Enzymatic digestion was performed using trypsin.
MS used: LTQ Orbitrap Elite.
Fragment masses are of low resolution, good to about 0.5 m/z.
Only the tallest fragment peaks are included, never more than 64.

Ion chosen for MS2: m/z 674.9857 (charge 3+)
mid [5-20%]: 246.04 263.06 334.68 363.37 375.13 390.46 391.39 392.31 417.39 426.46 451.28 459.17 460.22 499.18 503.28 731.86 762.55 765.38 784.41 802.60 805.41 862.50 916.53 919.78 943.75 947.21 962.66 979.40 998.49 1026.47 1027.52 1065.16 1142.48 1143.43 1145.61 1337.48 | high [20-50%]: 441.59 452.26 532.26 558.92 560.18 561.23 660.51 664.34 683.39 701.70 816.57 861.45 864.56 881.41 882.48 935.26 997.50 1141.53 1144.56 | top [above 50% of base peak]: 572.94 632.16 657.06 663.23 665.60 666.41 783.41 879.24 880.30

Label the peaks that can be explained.
452.26 is y3 +MR[+10.0083]K[+8.0142], 334.68 is y5^2 +SE, 783.41 is y6 +D, 392.31 is y6^2, 882.48 is y7 +V, 997.50 is y8 +D, 499.18 is y8^2, 1144.56 is y9 +F, 572.94 is y9^2, 864.56 is y14^2, 632.16 is y15^3 +R[+10.0083], 683.39 is b5, 1026.47 is b8 +PVF, 1141.53 is b9 +D, 935.26 is b15^2, 765.38 is y6-H2O, 861.45 is b7-H2O, 784.41 is y6 M+1, 862.50 is b7-H2O M+1, 998.49 is y8 M+1, 1027.52 is b8 M+1, 1142.48 is b9 M+1, 1145.61 is y9 M+1

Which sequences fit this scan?
ER[+10.0083]EEEPVFDVDSEMR[+10.0083]K[+8.0142] (99%)

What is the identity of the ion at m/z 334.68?
The peak at m/z 334.68 is the ion y5^2, which here means the last 5 residues (SEMRK), charge 2+.

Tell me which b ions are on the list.
b5, b8, b9 and b15.

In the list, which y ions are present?
y3, y5, y6, y7, y8, y9, y14 and y15.

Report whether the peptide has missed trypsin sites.
Zero missed sites.